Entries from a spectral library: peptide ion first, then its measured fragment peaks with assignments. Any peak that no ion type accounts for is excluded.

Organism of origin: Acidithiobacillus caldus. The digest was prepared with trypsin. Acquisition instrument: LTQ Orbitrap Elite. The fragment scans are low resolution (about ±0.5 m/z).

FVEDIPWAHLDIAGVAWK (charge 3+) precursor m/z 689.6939
219.1 8 a2
247.1 6 b2
376.2 2 b3
387.3 6 y3-NH3
486.3 2 y4-NH3
491.2 5 b4
503.3 7 y4
560.3 5 y5
604.4 13 b5
732.4 60 y13^2+
789.0 10 y14^2+
846.5 26 y15^2+
911.0 100 y16^2+
960.5 6 y17^2+
Confidence: 0.99

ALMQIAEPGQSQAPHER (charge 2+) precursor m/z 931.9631
427.3 2 b4-NH3
444.2 1 b4
496.3 3 y9-H2O^2+
538.3 17 y4
557.3 4 b5
609.4 11 y5
628.4 4 b6
729.5 3 a7
737.4 3 y6
739.4 2 b7-H2O
740.4 4 b7-NH3
757.4 18 b7
758.4 4 b7 13C
824.5 8 y7
825.4 3 y7 13C
839.9 3 y15^2+
923.0 6 prec-H2O^2+
1009.5 3 y9
1010.6 1 y9 13C
1039.5 3 b10
1088.5 2 y10-H2O
1089.5 4 y10-NH3
1106.5 100 y10
1107.6 39 y10 13C
1217.5 1 y11-H2O
1235.6 18 y11
1306.6 26 y12
1307.6 13 y12 13C
1325.7 10 b13
1419.8 5 y13
1420.7 3 y13 13C
Confidence: 0.99